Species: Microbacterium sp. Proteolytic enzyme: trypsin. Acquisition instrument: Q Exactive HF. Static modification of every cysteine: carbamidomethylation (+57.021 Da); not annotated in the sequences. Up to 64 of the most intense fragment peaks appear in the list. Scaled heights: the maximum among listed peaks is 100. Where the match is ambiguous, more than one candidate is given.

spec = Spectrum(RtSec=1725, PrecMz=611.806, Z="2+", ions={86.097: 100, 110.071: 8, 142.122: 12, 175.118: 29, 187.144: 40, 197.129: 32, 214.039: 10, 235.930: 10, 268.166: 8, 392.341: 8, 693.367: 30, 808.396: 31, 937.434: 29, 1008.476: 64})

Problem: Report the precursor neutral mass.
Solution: It comes to 1221.597 Da, via (m/z − 1.00728) × 2.

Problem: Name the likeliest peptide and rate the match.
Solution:
#1 LTAEDGYQAVR - 99%

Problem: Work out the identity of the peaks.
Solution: 175.12 (y1) | 693.37 (y6) | 808.40 (y7) | 937.43 (y8) | 1008.48 (y9) | 197.13 (b2-18) | 268.17 (b3-18) | 187.14 (a2) | 86.10 (imm L/I)

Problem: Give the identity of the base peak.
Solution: At m/z 86.097: imm L/I, corresponding to the immonium ion of leucine or isoleucine.

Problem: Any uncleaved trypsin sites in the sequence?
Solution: It has none.